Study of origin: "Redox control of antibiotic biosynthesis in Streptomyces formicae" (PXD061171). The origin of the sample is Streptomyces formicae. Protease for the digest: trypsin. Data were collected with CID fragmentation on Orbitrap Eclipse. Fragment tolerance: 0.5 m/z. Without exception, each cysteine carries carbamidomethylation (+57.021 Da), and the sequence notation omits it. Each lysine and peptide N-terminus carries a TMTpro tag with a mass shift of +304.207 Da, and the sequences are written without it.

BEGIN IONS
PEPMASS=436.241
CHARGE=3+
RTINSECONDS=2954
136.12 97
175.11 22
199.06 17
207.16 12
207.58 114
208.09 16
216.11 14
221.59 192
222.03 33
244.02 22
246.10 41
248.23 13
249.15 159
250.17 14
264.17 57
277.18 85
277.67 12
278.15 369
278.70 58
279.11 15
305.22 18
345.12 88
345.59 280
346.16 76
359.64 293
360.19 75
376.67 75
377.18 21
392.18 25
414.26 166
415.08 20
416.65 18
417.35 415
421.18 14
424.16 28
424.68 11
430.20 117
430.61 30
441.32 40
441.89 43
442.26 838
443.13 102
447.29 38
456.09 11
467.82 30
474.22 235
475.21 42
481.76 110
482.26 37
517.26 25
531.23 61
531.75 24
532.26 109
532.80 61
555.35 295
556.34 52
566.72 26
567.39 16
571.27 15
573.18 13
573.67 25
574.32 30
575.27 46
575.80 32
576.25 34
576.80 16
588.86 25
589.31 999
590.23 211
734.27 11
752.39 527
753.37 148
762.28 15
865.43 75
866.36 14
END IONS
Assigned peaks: 589.31 -> y5 | 442.26 -> b1 | 752.39 -> y6 | 417.35 -> b4 2+ | 278.15 -> b2 2+ | 555.35 -> b2 | 359.64 -> b3 2+ | 474.22 -> y4 | 590.23 -> y5 isotope | 221.59 -> b1 2+ | 414.26 -> a1 | 753.37 -> y6 isotope | 430.20 -> prec-H2O 3+ | 481.76 -> b5 2+ | 443.13 -> b1 isotope | 136.12 -> Y immonium | 345.12 -> y3 | 376.67 -> y6 2+ | 865.43 -> y7 | 531.23 -> b6 2+ | 556.34 -> b2 isotope | 475.21 -> y4 isotope | 246.10 -> y2 | 566.72 -> b7 2+ | 175.11 -> y1 | 866.36 -> y7 isotope
Match: HLYDEVAR [near certain, 99%]
Modifications: only the fixed ones | Chemical formula: C52[13C]7H92N14[15N]2O17 | Monoisotopic mass: 1305.7002 Da | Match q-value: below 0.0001 | Measured neutral mass: 1305.701 Da | Order not fixed by the main ion series: none